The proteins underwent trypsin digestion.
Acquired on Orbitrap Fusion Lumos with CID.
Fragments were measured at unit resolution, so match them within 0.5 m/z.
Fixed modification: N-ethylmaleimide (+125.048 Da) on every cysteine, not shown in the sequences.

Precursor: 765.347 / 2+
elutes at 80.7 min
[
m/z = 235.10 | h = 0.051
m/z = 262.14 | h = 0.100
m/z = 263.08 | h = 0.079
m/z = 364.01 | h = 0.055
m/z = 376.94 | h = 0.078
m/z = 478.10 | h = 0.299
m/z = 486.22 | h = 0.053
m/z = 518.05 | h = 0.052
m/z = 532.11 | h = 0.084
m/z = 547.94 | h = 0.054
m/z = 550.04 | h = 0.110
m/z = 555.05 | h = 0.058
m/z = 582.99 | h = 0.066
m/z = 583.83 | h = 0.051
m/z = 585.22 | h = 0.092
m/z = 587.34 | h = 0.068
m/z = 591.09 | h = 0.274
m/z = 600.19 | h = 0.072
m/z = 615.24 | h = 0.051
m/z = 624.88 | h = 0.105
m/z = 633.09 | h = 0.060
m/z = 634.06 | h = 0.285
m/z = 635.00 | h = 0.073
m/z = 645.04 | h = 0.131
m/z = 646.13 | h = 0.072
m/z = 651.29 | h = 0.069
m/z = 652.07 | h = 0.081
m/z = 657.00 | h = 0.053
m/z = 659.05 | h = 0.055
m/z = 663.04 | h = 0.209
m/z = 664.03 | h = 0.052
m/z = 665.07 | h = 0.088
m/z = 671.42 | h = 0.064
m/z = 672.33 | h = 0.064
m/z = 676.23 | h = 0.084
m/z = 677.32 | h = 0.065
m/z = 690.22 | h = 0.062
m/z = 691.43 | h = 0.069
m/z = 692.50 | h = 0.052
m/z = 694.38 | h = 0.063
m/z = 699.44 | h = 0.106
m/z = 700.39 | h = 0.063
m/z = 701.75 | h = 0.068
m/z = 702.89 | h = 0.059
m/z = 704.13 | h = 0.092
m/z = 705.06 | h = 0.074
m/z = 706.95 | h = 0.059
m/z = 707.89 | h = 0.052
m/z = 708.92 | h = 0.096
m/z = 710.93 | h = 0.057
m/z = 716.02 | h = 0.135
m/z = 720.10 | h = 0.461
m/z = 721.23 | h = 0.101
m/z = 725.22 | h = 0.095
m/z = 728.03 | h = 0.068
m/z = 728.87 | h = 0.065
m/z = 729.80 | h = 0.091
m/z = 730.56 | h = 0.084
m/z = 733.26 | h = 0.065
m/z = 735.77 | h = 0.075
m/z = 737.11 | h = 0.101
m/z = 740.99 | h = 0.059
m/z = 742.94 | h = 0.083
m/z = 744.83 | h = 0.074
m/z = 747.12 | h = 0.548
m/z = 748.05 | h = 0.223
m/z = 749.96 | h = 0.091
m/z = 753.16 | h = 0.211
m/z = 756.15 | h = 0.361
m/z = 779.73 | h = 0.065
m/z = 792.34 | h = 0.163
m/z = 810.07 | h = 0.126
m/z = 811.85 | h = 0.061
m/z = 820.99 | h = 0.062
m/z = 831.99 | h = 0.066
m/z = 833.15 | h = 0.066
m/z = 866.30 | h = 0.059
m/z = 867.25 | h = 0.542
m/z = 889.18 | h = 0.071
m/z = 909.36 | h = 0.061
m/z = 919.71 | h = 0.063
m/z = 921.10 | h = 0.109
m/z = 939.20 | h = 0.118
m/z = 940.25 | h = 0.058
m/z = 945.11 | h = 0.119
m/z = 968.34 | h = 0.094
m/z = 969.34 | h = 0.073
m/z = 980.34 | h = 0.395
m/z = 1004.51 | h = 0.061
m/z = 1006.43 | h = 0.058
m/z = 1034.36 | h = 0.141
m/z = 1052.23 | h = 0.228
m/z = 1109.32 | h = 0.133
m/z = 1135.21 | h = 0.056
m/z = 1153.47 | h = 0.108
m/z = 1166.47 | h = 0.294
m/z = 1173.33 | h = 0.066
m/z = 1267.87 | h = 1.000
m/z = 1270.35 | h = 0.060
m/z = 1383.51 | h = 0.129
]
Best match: MMTGELFEITDDK, 99%
Elemental formula: C65H104N14O24S2 | Calculated mass: 1528.6789 Da | Matched intensity: 51% | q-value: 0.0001 | Measured neutral mass: 1528.679 Da
Marked peaks: 262.14: y2; 364.01: b3; 376.94: y3; 478.10: y4; 532.11: b5-H2O; 550.04: b5; 591.09: y5; 634.06: y11++; 645.04: b6-H2O; 646.13: b6-H2O isotope; 663.04: b6; 664.03: b6 isotope; 720.10: y6; 721.23: y6 isotope; 756.15: precursor-H2O++; 810.07: b7; 867.25: y7; 921.10: b8-H2O; 939.20: b8; 940.25: b8 isotope; 980.34: y8; 1034.36: b9-H2O; 1052.23: b9; 1109.32: y9; 1135.21: b10-H2O; 1153.47: b10; 1166.47: y10; 1267.87: y11; 1383.51: b12